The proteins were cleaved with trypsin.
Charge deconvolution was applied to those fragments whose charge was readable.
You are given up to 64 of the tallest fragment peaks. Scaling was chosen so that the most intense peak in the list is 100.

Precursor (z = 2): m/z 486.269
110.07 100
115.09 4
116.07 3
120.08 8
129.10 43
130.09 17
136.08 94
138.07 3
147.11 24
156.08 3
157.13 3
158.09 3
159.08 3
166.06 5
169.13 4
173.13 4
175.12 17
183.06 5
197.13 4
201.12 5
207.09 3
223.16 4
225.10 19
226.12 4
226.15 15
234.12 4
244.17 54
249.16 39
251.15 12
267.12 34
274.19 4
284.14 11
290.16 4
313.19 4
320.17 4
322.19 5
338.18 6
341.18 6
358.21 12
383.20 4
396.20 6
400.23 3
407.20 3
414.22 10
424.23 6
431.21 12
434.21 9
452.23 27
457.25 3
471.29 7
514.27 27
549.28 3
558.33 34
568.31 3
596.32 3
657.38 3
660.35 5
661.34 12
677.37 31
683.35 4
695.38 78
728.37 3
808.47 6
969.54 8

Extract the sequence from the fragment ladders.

The precursor has m/z 486.269 and charge 2+, which gives a neutral mass of 970.523 Da.

y series from the C-terminal end, starting value H2O + H+ (19.018):
y1 147.11: +128.09 = K
y2 244.17: +97.06 = P
y3 358.21: +114.04 = N
y4 471.29: +113.08 = L/I
y5 558.33: +87.04 = S
y6 695.38: +137.05 = H
y7 808.47: +113.09 = L/I
From the final y ion to the whole peptide (MH+): 163.06 = Y

b ladder, starting at 1.007 for a proton, read from the N-terminus:
b? 414.22: +413.21 = a gap (residues unknown)
b? 728.37: +314.15 = a gap that could be Q + W
Gap from the last b ion to MH+ - H2O: 225.15 = a gap that could be K + P

So the match is YLHSLNPK, and its mass works out to 970.524 Da. The masses do not tell L from I, so that choice is not read from the ladders.

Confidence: 0.99
Annotation:
immonium H	110.07
y(1)-H2O	129.10
y(1)-NH3	130.09
immonium Y	136.08
y(1)	147.11
internal SL-CO	173.13
internal SL	201.12
internal HS-H2O	207.09
internal LH-CO	223.16
internal HS	225.10
y(2)-H2O	226.15
y(2)	244.17
a(2)	249.16
internal LH	251.15
internal LHS-H2O	320.17
internal LHS	338.18
y(3)-NH3	341.18
y(3)	358.21
b(3)-H2O	396.20
b(3)	414.22
internal HSLN	452.23
y(4)	471.29
y(5)	558.33
b(5)-H2O	596.32
y(6)-H2O	677.37
y(6)	695.38
b(6)	728.37
y(7)	808.47